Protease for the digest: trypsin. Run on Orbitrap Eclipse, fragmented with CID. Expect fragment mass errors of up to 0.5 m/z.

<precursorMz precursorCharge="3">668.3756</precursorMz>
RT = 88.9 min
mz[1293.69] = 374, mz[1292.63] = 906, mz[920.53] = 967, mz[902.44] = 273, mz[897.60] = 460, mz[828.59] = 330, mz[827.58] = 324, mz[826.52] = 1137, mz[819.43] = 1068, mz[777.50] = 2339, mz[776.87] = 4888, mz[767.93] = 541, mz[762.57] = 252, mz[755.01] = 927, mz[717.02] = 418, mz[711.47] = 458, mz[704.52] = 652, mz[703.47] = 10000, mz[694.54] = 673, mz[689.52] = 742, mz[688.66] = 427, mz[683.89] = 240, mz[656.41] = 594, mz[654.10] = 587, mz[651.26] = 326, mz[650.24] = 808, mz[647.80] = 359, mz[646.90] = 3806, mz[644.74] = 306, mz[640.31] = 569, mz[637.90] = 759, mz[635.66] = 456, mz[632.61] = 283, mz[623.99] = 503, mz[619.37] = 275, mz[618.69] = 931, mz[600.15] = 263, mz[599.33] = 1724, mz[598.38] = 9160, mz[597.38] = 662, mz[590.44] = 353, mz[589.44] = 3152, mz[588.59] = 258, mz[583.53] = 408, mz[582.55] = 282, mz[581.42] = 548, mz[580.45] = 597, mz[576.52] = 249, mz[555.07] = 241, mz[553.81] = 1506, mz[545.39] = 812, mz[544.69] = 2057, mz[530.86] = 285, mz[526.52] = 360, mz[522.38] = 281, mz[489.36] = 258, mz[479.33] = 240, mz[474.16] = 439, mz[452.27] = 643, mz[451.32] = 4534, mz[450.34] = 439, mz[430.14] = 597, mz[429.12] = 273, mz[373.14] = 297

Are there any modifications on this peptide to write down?
Yes, the following: a TMTpro tag on the N-terminus and a TMTpro tag on K13.

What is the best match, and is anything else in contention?
[+304.2071]-LASDGATWADIFK[+304.2071]
Match probability: 99%

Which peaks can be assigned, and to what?
y1 = 451.32 | y2 = 598.38 | y3 = 711.47 | y4 = 826.52 | y5 = 897.60 | b2 = 489.36 | b6 = 819.43 | b7 = 920.53 | b8(2+) = 553.81 | b9(2+) = 589.44 | b10 = 1292.63 | b10(2+) = 646.90 | b11(2+) = 703.47 | b12(2+) = 776.87 | b7-H2O = 902.44 | b8-H2O(2+) = 544.69 | b12-H2O(2+) = 767.93 | y1 iso1 = 452.27 | y2 iso1 = 599.33 | y4 iso1 = 827.58 | b10 iso1 = 1293.69

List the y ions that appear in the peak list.
y1, y2, y3, y4 and y5.

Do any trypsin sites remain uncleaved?
Missed sites: 0.

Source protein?
Putative phospholipase B-like 2 (PLBD2, Q8NHP8), residues 355 to 367.

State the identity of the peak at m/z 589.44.
The signal at m/z 589.44 is annotated b9(2+): the first 9 residues (LASDGATWA), charge 2+.